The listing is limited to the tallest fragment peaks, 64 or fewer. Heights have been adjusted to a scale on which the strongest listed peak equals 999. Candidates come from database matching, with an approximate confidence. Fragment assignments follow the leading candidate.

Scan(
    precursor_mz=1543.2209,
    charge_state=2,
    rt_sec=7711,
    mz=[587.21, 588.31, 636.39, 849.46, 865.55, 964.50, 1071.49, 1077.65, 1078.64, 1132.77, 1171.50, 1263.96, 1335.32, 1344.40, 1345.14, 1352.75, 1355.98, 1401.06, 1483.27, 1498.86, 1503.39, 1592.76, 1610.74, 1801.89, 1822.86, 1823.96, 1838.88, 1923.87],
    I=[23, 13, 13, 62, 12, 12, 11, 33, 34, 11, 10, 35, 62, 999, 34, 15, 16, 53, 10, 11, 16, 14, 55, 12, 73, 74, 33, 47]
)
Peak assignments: 587.21 y5, 849.46 y7 +YV, 964.50 y8 +D, 1077.65 y9 +L, 1352.75 y11 +C[Carbamidomethyl]D, 1610.74 y13 +EE, 1822.86 y15 +PD, 1923.87 y16 +T, 1344.40 y23^2+, 1401.06 y24^2+ +I, 1263.96 b12, 1592.76 y13-H2O, 1335.32 y23-H2O^2+, 1823.96 y15 isotope
Best candidate: EGVIPPTINIQTPDEEC[Carbamidomethyl]DLDYVPDEAR
Match confidence: high, 90%
PTMs: carbamidomethylation on C17; Precursor mass error: +1.3 ppm; Cleavages seen: 10 of 26; Measured neutral mass: 3084.427 Da; Stretches of unproven order: E1-V3, P5-Q11, P13-D14, C17-D18, Y21-V22, P23-R27

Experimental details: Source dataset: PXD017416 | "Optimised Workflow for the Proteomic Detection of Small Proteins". Species: Bacillus subtilis subsp. subtilis str. 168. The sample: strain: 168 trp+; material: cells; extract: trypsin digest; method: LTQ Orbitrap Elite, CID. The proteins were cleaved with trypsin. Fragmentation used: CID. Low-resolution MS/MS; allow 0.5 m/z on fragment masses.